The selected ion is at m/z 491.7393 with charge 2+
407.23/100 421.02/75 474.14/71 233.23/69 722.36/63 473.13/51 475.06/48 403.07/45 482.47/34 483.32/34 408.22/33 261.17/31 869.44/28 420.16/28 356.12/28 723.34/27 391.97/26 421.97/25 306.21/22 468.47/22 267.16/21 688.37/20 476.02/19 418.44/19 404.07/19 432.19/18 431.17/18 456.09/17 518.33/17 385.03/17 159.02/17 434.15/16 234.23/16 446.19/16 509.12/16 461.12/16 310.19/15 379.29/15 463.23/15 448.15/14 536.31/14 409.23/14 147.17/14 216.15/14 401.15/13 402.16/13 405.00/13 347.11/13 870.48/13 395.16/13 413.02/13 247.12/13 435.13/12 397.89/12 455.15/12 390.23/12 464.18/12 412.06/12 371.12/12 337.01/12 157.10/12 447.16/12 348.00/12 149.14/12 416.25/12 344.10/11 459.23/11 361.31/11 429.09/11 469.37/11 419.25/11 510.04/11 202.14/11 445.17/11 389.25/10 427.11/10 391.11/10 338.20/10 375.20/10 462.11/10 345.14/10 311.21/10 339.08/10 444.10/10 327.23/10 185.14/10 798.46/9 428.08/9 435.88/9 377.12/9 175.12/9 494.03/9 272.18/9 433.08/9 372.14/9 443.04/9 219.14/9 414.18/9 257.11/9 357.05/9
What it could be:
#1 LFWEPM[+31.9898]K (confidence 90%)
Modifications: dioxidation on M6
Molecular formula: C47H67N9O12S
Error: +1.1 ppm
Residues the ladder does not order: none
What each peak is: 147.17 is y1 | 159.02 is W immonium | 233.23 is a2 | 261.17 is b2 | 310.19 is y2 | 389.25 is y3-H2O | 407.23 is y3 | 408.22 is y3 M+1 | 482.47 is precursor-H2O++ | 536.31 is y4 | 722.36 is y5 | 723.34 is y5 M+1 | 869.44 is y6 | 870.48 is y6 M+1

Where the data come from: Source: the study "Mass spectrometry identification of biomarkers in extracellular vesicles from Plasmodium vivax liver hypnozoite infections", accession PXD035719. Experimental condition: material: plasma extracellular vesicles. The protease here was trypsin. Fragmentation by HCD; spectra measured on Orbitrap Fusion Lumos. Fragment tolerance: 0.5 m/z.